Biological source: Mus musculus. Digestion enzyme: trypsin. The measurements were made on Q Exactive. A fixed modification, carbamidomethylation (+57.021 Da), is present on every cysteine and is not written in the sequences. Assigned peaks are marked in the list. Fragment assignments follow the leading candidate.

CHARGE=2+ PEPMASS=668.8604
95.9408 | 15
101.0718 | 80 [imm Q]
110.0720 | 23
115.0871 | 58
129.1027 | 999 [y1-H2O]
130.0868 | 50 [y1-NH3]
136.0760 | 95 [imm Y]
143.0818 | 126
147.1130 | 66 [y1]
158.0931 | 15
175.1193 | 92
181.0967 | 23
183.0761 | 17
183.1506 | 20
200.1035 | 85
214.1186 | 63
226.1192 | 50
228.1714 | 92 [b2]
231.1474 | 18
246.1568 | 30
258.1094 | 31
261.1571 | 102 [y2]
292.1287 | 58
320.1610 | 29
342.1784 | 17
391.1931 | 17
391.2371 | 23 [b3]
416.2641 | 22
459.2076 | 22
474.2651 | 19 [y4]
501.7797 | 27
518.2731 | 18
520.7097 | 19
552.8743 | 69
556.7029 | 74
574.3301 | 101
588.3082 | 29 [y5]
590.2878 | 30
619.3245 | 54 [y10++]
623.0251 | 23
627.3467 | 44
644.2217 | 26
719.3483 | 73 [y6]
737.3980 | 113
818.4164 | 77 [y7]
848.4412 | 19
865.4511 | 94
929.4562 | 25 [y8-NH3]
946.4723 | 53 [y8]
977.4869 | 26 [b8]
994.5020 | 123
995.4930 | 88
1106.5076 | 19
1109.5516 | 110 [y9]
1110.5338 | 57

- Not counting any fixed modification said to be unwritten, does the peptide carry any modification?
  No, none.

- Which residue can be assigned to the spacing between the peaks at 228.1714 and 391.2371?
  The spacing of 163.0657 matches tyrosine (Y), whose residue mass is 163.0633.

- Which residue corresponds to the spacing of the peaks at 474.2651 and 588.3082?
  That is a gap of 114.0431, so it matches asparagine (N) (residue mass 114.0429).

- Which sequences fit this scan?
  VKYQVMNNVNK
Est. probability: 99%

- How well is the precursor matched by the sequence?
  Since the calculated m/z is 668.8557, the error works out to +7.0 ppm.

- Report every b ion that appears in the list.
  b2, b3 and b8.